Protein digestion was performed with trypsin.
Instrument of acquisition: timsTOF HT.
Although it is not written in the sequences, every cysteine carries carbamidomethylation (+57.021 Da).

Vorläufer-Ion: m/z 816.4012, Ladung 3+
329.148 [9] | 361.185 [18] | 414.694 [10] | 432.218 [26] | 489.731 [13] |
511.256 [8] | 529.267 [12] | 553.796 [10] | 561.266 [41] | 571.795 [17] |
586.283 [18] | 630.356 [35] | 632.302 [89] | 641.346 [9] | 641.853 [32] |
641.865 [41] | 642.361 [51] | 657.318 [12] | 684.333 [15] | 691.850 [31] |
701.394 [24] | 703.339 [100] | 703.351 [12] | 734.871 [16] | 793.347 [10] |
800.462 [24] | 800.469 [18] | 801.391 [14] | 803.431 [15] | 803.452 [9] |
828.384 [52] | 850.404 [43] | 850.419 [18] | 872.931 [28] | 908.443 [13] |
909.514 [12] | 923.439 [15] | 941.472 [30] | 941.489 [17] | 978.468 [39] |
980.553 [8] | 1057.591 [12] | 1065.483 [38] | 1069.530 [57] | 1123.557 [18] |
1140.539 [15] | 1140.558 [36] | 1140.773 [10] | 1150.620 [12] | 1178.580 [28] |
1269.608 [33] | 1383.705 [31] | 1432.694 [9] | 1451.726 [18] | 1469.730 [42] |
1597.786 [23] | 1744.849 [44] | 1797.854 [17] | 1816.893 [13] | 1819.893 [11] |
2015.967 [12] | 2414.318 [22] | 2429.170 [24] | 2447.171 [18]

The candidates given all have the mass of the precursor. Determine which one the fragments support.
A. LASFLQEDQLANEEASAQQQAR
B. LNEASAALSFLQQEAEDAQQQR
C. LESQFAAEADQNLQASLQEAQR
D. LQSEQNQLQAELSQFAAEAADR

Answer D: LQSEQNQLQAELSQFAAEAADR.

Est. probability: 99%
Annotated peaks: 361.19 -> y3, 432.22 -> y4, 561.27 -> y5, 632.30 -> y6, 703.34 -> y7, 850.40 -> y8, 978.47 -> y9, 489.73 -> y9^2, 1065.48 -> y10, 1178.58 -> y11, 586.28 -> b5, 828.38 -> b7, 941.47 -> b8, 1069.53 -> b9, 1140.56 -> b10, 1269.61 -> b11, 1469.73 -> b13, 1597.79 -> b14, 1744.85 -> b15, 2015.97 -> b18, 801.39 -> y15-H2O^2, 1123.56 -> b10-NH3, 1451.73 -> b13-H2O, 1797.85 -> b16-H2O, 2447.17 -> prec, 329.15 -> int QAE